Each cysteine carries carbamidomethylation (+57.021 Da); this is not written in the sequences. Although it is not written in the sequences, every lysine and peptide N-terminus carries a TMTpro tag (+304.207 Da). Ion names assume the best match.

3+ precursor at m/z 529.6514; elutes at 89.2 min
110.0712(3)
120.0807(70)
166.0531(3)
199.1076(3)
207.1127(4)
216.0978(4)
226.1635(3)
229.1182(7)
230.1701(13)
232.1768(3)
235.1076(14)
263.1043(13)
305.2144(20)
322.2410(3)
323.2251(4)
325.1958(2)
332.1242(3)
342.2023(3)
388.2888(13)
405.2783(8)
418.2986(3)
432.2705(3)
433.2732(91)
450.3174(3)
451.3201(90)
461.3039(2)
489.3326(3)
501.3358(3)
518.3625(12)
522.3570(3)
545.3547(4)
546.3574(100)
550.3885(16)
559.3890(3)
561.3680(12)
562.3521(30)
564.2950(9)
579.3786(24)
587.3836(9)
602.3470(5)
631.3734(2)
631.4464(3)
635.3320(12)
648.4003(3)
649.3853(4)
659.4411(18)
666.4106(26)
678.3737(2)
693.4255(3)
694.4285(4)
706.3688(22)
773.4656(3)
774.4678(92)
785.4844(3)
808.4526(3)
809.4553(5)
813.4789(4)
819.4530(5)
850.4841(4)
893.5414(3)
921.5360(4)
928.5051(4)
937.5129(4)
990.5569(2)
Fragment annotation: 451.3201 = y1 +K, 226.1635 = y1^2, 579.3786 = y2 +Q, 666.4106 = y3 +S, 813.4789 = y4 +F, 928.5051 = y5 +D, 433.2732 = b1 +Q, 546.3574 = b2 +L, 659.4411 = b3 +L, 774.4678 = b4 +D, 921.5360 = b5 +F, 561.3680 = y2-H2O, 562.3521 = y2-NH3, 648.4003 = y3-H2O, 649.3853 = y3-NH3, 325.1958 = y3-NH3^2, 990.5569 = b6-H2O, 405.2783 = a1, 518.3625 = a2, 631.4464 = a3, 893.5414 = a5, 207.1127 = int FS-CO, 216.0978 = int SQ, 229.1182 = int LD, 235.1076 = int FS, 263.1043 = int DF, 342.2023 = int LLD, 120.0807 = immonium F, 305.2144 = whole tag
Best candidate: QLLDFSQK
Confidence: secure, 99%
PTMs: only the fixed ones | Chemical formula: C60[13C]14H121N13[15N]4O20 | Cleavages seen: 7 of 7 | Taxon: Mus musculus | Residues whose order the peaks leave open: none

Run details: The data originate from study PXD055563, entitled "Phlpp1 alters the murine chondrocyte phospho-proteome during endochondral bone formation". This sample is of Mus musculus origin. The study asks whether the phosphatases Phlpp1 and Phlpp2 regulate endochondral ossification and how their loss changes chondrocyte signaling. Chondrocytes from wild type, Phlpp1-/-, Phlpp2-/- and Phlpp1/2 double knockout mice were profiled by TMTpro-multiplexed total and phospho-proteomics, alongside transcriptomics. Sample conditions: material: chondrocytes; extract: total protein (unenriched); fraction: 03. Digestion enzyme: trypsin. Recorded on Orbitrap Fusion Lumos.